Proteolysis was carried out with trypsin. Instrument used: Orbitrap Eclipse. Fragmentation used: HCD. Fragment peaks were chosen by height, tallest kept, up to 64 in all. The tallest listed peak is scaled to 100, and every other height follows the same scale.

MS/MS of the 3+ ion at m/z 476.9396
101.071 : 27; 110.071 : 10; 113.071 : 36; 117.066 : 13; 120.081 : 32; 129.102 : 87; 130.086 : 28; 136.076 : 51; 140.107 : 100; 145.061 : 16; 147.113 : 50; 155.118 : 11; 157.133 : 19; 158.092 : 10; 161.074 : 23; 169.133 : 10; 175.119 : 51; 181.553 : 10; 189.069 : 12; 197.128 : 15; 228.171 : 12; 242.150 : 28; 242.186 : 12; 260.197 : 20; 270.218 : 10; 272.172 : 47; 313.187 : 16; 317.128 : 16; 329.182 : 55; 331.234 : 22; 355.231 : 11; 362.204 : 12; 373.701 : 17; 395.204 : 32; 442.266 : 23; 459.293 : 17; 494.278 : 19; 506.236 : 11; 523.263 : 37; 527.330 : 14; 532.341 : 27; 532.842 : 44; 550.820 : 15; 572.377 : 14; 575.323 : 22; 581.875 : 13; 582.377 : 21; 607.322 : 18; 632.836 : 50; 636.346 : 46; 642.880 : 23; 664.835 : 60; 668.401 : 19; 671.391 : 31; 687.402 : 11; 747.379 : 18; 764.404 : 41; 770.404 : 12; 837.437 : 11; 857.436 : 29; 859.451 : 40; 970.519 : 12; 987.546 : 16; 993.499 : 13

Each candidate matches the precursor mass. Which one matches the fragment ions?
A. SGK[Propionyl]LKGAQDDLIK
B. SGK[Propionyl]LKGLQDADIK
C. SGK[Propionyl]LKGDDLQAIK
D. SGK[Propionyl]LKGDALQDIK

Answer C: SGK[Propionyl]LKGDDLQAIK. Matched b and y ions by option: 11 for A, 11 for B, 17 for C and 12 for D.

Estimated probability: 90%
Peaks accounted for: 101.071 (immonium Q), 117.066 (a_2), 129.102 (y_1-H2O), 130.086 (y_1-NH3), 145.061 (b_2), 147.113 (y_1), 242.186 (y_2-H2O), 260.197 (y_2), 313.187 (int. LQA), 329.182 (b_3), 331.234 (y_3), 355.231 (int. GK[Propionyl]L), 442.266 (b_4), 459.293 (y_4), 494.278 (y_9 2+), 550.820 (y_10 2+), 572.377 (y_5), 642.880 (y_11 2+), 671.391 (y_12 2+), 687.402 (y_6), 857.436 (b_8), 859.451 (y_8), 970.519 (b_9), 987.546 (y_9)